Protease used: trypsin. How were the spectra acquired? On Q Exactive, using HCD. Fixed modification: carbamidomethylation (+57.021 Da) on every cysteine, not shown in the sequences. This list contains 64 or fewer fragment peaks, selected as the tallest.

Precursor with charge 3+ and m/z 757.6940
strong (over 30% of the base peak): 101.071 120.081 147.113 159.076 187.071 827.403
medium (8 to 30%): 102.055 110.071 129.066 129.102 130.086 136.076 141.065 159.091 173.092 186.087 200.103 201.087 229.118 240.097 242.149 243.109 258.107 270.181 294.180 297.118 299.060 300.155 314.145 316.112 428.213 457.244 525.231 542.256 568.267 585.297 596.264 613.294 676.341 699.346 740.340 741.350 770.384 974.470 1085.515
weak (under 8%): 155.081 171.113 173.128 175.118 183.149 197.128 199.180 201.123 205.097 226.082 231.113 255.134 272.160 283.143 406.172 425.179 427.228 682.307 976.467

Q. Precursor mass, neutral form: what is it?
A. The neutral mass is 2270.060 Da, from (m/z − 1.00728) × 3.

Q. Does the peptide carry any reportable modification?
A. Nope.

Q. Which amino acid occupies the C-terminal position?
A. Lysine, written K.

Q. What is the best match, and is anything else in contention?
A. DALQNAQIDAEQFGANQYFK (firm, 99%)

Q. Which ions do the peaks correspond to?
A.
mz,ion
101.071,imm Q
102.055,imm E
120.081,imm F
129.066,int(GA)
129.102,y1-H2O
130.086,y1-NH3
136.076,imm Y
147.113,y1
159.076,a2
173.092,int(AE-CO)
186.087,int(NA)
187.071,b2
200.103,int(AQ)
201.087,int(AE)
201.123,int(ID-CO)
205.097,int(FG)
229.118,int(ID)
240.097,int(EQ-H2O)
242.149,int(LQ)
243.109,int(QN)
258.107,int(EQ)
272.160,a3
294.180,y2
300.155,b3
314.145,int(QNA)
316.112,int(DAE)
406.172,int(NQY)
427.228,int(ALQN)
428.213,b4
457.244,y3
525.231,b5-NH3
542.256,b5
585.297,y4
596.264,b6-NH3
613.294,b6
699.346,y5
741.350,b7
770.384,y6
827.403,y7
974.470,y8

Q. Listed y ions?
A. y1, y2, y3, y4, y5, y6, y7 and y8.

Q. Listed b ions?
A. b2, b3, b4, b5, b6 and b7.

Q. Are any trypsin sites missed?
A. Zero.